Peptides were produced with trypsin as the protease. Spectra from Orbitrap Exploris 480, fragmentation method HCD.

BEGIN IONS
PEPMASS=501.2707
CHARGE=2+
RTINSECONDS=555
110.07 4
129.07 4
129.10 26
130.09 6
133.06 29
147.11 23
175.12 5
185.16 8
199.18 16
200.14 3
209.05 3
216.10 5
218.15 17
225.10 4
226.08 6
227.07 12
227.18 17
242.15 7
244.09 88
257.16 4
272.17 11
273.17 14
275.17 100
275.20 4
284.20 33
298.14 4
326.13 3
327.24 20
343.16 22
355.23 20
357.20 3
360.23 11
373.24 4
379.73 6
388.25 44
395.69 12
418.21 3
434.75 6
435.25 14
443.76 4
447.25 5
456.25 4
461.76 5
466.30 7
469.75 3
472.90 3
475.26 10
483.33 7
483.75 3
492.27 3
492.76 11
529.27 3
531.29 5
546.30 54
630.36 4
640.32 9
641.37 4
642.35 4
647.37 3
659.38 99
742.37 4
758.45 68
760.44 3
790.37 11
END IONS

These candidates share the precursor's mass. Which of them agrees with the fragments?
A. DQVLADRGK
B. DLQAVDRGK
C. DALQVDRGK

Result: A, DQVLADRGK.

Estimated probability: 0.99
Peaks accounted for:
129.10: y1-H2O
130.09: y1-NH3
147.11: y1
216.10: a2
226.08: b2-H2O
227.07: b2-NH3
244.09: b2
284.20: int. VLA
326.13: b3-NH3
343.16: b3
360.23: y3
379.73: y7²⁺
434.75: y8-H2O²⁺
435.25: y8-NH3²⁺
443.76: y8²⁺
475.26: y4
492.76: parent-NH3²⁺
529.27: y5-NH3
546.30: y5
641.37: y6-H2O
642.35: y6-NH3
659.38: y6
758.45: y7